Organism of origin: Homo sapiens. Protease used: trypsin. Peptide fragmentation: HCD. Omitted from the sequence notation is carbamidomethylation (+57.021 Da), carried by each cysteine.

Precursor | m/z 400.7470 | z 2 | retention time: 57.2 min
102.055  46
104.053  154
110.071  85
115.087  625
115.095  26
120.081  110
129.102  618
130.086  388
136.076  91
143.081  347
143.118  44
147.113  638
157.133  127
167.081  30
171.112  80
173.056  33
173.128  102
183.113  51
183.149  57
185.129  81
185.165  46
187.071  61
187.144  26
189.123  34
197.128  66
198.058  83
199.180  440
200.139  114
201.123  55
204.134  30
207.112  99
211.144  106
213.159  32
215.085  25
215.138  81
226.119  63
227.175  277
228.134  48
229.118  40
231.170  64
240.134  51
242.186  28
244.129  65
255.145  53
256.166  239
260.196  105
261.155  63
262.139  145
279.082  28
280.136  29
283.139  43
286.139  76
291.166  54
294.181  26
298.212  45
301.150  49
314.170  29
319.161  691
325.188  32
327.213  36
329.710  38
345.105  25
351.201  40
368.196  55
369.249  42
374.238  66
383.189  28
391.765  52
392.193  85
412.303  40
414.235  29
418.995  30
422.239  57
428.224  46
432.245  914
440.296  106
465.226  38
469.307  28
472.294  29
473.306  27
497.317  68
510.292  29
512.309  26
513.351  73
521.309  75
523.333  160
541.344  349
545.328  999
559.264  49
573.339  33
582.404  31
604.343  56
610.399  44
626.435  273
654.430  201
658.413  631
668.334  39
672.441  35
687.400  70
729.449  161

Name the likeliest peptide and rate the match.
AAILIGDK [very strong, 99%]

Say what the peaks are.
y1 = 147.113, y2 = 262.139, y3 = 319.161, y4 = 432.245, y5 = 545.328, y6 = 658.413, y6 2+ = 329.710, y7 = 729.449, b2 = 143.081, b3 = 256.166, b4 = 369.249, y1-H2O = 129.102, y1-NH3 = 130.086, y2-H2O = 244.129, y3-H2O = 301.150, y4-H2O = 414.235, a2 = 115.087, internal-IG-CO = 143.118, internal-AI-CO = 157.133, internal-IG = 171.112, internal-GD = 173.056, internal-AI = 185.129, internal-IL-CO = 199.180, internal-IL = 227.175, internal-IGD = 286.139, internal-AIL = 298.212

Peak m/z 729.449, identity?
Assignment for m/z 729.449: y7, i.e. the last 7 residues (AILIGDK), charge 1+.

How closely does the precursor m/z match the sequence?
Calculated m/z: 400.7475; error: -1.1 ppm.

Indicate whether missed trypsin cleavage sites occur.
No site was missed.

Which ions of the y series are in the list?
y1, y2, y3, y4, y5, y6 and y7.